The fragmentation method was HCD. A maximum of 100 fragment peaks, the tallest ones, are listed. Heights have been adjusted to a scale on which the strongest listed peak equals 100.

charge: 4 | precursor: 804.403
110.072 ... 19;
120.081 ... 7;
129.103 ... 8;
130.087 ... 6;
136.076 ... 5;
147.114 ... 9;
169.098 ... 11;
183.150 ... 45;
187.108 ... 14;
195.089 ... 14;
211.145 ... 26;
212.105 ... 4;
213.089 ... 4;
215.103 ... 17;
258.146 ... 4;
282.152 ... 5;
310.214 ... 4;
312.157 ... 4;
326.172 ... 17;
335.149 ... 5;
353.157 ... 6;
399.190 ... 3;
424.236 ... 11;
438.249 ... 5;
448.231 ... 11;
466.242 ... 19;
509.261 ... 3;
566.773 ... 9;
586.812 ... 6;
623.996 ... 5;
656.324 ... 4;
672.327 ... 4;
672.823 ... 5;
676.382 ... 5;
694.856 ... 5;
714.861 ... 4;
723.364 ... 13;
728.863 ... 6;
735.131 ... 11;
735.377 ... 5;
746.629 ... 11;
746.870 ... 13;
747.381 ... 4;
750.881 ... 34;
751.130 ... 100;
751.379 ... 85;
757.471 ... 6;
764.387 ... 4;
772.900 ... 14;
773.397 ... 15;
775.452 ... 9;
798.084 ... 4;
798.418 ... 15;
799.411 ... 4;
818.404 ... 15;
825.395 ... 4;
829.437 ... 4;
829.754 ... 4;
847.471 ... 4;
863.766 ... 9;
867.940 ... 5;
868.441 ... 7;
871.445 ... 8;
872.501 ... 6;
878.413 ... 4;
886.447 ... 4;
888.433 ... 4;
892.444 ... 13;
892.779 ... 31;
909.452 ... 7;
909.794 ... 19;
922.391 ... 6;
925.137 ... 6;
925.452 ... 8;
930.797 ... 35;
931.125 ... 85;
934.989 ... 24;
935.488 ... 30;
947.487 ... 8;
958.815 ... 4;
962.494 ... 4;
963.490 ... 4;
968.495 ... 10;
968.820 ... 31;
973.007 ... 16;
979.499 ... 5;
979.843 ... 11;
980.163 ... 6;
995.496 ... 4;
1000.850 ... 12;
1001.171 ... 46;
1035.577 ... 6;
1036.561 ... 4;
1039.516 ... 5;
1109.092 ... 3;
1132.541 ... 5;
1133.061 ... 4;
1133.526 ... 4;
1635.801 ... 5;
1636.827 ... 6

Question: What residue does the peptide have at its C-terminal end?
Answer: Lysine, i.e. K.

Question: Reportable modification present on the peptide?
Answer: Yes, oxidation on M11.

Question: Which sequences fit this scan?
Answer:
1. VDPLDSTSRIM[Oxidation]DPNIVGSEHYDVARGVQK, probability 99%

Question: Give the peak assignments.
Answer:
ion	m/z
immonium H	110.072
y1-18	129.103
y1-17	130.087
immonium Y	136.076
y1	147.114
a2	187.108
b2	215.103
y2-17	258.146
b3	312.157
y10^2	586.812
y12^2	694.856
y13-17^2	714.861
y13^2	723.364
y27^4	750.881
y27^4 M+1	751.130
y27^4 M+2	751.379
y7	757.471
y14-17^2	764.387
y14^2	772.900
y14^2 M+1	773.397
y15^2	829.437
y22^3	829.754
y8	872.501
y16^2	886.447
y24^3	892.444
y24^3 M+1	892.779
y25^3	930.797
y25^3 M+1	931.125
y17^2	934.989
y17^2 M+1	935.488
y26^3	968.495
y27^3	1000.850
y9	1035.577